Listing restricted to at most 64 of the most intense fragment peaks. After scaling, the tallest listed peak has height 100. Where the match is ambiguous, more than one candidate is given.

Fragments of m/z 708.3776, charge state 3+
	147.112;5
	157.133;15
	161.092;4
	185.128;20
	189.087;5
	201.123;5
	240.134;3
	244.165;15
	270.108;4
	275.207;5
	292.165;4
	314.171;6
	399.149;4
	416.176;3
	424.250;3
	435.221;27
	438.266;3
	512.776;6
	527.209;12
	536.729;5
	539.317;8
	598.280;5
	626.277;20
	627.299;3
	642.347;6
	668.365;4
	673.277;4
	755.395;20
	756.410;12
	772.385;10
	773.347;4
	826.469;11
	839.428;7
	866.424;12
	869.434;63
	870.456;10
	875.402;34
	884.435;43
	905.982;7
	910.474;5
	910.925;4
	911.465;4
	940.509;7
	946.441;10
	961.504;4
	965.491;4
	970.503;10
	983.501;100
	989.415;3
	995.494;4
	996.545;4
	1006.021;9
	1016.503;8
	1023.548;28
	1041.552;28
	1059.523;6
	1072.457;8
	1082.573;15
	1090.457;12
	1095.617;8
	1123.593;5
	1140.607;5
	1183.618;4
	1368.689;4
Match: IAEAKELANTVVESETYKK
Confidence: secure, 99%
Not ruled out: none
Mods: none
Calculated mass: 2122.1158 Da
Precursor mass error: -2.3 ppm
Share of listed intensity explained: 49%
Backbone bonds with an ion: 15 of 18
Source protein: PH domain-containing protein (SMACR_00211, A0A8S9A1B3)
Taxon: Sordaria macrospora
Neutral mass: 2122.111 Da
Residues whose order the peaks leave open: I1-A2, A4-E6
Peak assignments:
- y1, 147.11
- y2, 275.21
- y3, 438.27
- y4, 539.32
- y5, 668.37
- y6, 755.40
- y7, 884.44
- y8, 983.50
- y9, 1082.57
- y10, 1183.62
- y12, 1368.69
- b2, 185.13
- b3, 314.17
- b6, 642.35
- b8, 826.47
- b9, 940.51
- b10, 1041.55
- y7-H2O, 866.42
- y8-H2O, 965.49
- b10-H2O, 1023.55
- b11-NH3, 1123.59
- a2, 157.13
- internal TV, 201.12
- internal YK, 292.17

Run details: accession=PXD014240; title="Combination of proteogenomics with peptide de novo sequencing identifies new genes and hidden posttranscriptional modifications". Derived from Sordaria macrospora. Sample conditions: strain: R19027 (wild type); genotype: wild type; genome: PRJNA391581; material: mycelium; time: 7 days; medium: BMM liquid medium; method: trypsin digestion, pH 8. Protein cleavage by trypsin.